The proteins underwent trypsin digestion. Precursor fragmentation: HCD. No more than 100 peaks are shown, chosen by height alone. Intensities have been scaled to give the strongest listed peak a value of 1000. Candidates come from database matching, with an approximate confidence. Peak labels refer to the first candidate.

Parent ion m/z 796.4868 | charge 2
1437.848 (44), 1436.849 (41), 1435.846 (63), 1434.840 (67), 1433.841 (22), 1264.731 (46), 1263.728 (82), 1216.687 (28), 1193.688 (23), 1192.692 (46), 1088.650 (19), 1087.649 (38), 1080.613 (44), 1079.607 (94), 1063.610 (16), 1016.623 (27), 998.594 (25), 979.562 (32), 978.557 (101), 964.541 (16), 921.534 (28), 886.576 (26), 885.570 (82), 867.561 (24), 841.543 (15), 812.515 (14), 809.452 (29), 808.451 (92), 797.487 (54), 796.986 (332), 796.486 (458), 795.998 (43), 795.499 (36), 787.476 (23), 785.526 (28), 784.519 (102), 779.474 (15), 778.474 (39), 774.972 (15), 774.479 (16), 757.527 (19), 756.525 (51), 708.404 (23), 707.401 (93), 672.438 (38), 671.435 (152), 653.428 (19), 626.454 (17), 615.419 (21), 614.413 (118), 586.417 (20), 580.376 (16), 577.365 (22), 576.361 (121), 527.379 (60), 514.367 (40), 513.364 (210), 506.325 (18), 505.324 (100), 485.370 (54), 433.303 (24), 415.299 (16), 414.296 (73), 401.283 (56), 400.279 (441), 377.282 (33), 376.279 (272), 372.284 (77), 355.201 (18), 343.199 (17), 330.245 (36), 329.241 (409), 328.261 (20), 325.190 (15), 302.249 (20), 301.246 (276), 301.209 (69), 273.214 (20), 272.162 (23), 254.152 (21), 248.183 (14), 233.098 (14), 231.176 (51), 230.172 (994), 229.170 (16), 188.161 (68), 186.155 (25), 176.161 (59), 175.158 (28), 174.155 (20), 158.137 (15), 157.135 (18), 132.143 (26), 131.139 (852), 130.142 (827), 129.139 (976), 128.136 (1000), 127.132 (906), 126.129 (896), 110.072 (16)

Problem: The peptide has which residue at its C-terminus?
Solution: The residue is lysine (K).

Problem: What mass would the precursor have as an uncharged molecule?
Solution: Mass (neutral) 1590.959 Da, computed as (m/z − 1.00728) × 2.

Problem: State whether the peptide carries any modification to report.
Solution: Yes. Reportable: a TMT 6/10/11-plex tag on the N-terminus and a TMT 6/10/11-plex tag on K11.

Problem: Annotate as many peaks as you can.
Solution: 376.279 y1 +K[+229.1629], 505.324 y2 +E, 576.361 y3 +A, 707.401 y4 +M, 808.451 y5 +T, 921.534 y6 +L, 978.557 y7 +G, 1079.607 y8 +T, 1192.692 y9 +L, 1263.728 y10 +A, 329.241 b1 +[+229.1629]-V, 400.279 b2 +A, 513.364 b3 +L, 614.413 b4 +T, 671.435 b5 +G, 784.519 b6 +L, 885.570 b7 +T, 1087.649 b9 +MA, 1216.687 b10 +E, 653.428 b5-H2O, 867.561 b7-H2O, 998.594 b8-H2O, 301.246 a1, 372.284 a2, 485.370 a3, 586.417 a4, 756.525 a6, 787.476 precursor-H2O++, 796.486 precursor++, 233.098 int TM, 254.152 int LTG-H2O, 272.162 int LTG, 343.199 int ALTG, 230.172 tag ion, 126.129 reporter ion, 127.132 reporter ion, 128.136 reporter ion, 129.139 reporter ion, 130.142 reporter ion, 131.139 reporter ion, 132.143 reporter ion isotope, 231.176 tag ion isotope, 302.249 a1 isotope, 330.245 b1 isotope, 377.282 y1 isotope, 401.283 b2 isotope, 506.325 y2 isotope, 514.367 b3 isotope, 577.365 y3 isotope, 615.419 b4 isotope, 672.438 b5 isotope, 708.404 y4 isotope, 757.527 a6 isotope, 785.526 b6 isotope, 796.986 precursor++ isotope, 797.487 precursor++ 2nd isotope, 809.452 y5 isotope, 886.576 b7 isotope, 979.562 y7 isotope, 1080.613 y8 isotope, 1088.650 b9 isotope, 1193.688 y9 isotope, 1264.731 y10 isotope

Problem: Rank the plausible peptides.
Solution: [+229.1629]-VALTGLTMAEK[+229.1629] - secure, 99%

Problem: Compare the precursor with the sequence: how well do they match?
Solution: The mass error is +10.7 ppm, as the calculated m/z is 796.4783.

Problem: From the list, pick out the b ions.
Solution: b1, b2, b3, b4, b5, b6, b7, b9 and b10.

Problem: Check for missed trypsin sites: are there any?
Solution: Missed cleavages: none.